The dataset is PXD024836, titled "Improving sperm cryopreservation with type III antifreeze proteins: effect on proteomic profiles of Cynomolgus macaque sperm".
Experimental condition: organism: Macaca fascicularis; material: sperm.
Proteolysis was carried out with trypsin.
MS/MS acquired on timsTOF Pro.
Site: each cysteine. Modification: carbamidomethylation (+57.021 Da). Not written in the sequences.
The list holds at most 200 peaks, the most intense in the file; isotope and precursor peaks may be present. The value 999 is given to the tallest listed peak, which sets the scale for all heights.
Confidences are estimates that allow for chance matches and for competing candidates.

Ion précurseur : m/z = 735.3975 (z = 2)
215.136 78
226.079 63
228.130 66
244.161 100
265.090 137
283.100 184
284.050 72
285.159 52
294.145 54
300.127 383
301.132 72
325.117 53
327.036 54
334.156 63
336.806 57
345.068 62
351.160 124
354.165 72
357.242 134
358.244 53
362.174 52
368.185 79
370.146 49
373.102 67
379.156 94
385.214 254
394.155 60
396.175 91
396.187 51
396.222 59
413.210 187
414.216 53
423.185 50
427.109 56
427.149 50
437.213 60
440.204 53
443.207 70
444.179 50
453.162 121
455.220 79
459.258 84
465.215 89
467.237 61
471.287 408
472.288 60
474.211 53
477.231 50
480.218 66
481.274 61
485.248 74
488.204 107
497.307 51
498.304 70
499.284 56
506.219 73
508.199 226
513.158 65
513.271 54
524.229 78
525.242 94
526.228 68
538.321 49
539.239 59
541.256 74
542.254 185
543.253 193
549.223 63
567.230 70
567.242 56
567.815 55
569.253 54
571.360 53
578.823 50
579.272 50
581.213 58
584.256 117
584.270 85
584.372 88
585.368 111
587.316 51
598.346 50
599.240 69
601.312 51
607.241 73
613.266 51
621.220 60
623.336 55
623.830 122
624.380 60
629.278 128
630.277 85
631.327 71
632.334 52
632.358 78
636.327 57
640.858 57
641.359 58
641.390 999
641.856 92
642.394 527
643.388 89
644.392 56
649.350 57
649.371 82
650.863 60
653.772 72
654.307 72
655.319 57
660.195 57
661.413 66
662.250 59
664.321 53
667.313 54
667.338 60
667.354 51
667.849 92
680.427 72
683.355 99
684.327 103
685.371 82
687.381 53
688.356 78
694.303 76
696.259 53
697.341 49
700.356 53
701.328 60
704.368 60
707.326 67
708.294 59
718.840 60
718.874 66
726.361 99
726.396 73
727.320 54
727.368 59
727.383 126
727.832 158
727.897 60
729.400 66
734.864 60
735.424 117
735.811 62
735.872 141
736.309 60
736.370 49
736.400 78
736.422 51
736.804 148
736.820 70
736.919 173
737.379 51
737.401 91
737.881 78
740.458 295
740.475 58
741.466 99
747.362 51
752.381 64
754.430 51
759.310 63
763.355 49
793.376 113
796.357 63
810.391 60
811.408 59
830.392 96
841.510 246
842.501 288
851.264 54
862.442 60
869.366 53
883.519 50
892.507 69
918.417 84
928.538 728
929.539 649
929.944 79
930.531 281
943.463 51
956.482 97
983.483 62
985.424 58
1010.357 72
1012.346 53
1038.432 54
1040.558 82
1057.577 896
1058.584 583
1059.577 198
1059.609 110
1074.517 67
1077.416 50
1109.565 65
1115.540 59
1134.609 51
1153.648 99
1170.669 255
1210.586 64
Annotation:
  244.161 y2 +PK
  357.242 y3 +L
  471.287 y4 +N
  584.372 y5 +I
  641.390 y6 +G
  740.458 y7 +V
  841.510 y8 +T
  928.538 y9 +S
  1057.577 y10 +E
  1170.669 y11 +L
  300.127 b3 +GNQ
  413.210 b4 +L
  542.254 b5 +E
  629.278 b6 +S
  1040.558 y10-NH3
  1153.648 y11-NH3
  640.858 y12-H2O++
  283.100 b3-NH3
  396.187 b4-NH3
  385.214 a4
  726.396 parent-H2O++
  228.130 IN internal
  301.132 b3 iso1
  358.244 y3 iso1
  414.216 b4 iso1
  472.288 y4 iso1
  630.277 b6 iso1
  641.359 y12-H2O++ iso1
  642.394 y6 iso1
  741.466 y7 iso1
  929.539 y9 iso1
  1058.584 y10 iso1
Peptide candidates: {"GNQLESTVGINLPK": "99%"}
Bonds covered: 10 of 13
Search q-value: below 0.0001